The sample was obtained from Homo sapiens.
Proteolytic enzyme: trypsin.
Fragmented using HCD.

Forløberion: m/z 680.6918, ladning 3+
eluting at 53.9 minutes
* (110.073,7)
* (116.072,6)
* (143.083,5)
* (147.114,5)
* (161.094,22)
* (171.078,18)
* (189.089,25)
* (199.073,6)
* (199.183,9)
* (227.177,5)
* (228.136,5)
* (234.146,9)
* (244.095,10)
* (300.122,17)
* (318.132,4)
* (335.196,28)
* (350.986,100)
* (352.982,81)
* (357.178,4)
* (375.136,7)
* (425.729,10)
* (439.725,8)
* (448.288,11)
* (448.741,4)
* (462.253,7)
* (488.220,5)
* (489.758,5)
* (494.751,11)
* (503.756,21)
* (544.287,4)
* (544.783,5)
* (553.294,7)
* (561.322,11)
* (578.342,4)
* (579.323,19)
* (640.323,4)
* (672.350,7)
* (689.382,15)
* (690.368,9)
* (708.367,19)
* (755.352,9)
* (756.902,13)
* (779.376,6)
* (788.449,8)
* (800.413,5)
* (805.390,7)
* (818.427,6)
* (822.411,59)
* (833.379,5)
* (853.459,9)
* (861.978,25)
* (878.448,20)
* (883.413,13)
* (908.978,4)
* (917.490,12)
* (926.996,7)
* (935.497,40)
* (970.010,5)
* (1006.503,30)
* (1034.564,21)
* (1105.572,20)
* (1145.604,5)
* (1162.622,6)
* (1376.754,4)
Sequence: TSEPLHNVQVLNQ[Deamidated]MITSK (90%); or TSEPLHNVQVLN[Deamidated]QMITSK (5%)
Same sequence; the site is what is uncertain.
Formula: C87H146N24O30S; Mass error: +8.7 ppm; Cleavages seen: 14 of 17; Neutral mass: 2039.054 Da; Order not shown by the fragments: P4-L5, H6-N7, M14-I15
Fragment assignments (first sequence):
y(1)	147.11
y(2)	234.15
y(3)	335.20
y(5)	579.32
y(6)	708.37
y(7)	822.41
y(8)	935.50
y(9)	1034.56
y(10)	1162.62
y(13)(2+)	756.90
y(15)(2+)	861.98
y(17)(2+)	970.01
b(2)	189.09
b(3)	318.13
b(7)	779.38
b(8)	878.45
b(8)(2+)	439.73
b(9)	1006.50
b(9)(2+)	503.76
b(10)	1105.57
b(10)(2+)	553.29
y(7)-NH3	805.39
y(8)-H2O	917.49
y(10)-NH3	1145.60
y(15)-NH3(2+)	853.46
b(2)-H2O	171.08
b(3)-H2O	300.12
b(9)-H2O(2+)	494.75
b(10)-H2O(2+)	544.29
b(10)-NH3(2+)	544.78
a(2)	161.09
int VQ	228.14
int NQ[Deamidated]	244.10
int LNQ[Deamidated]	357.18
int NQ[Deamidated]M	375.14
int PLHN	462.25
int LNQ[Deamidated]M	488.22
int PLHNV	561.32
int PLHNVQ	689.38
Imm-H	110.07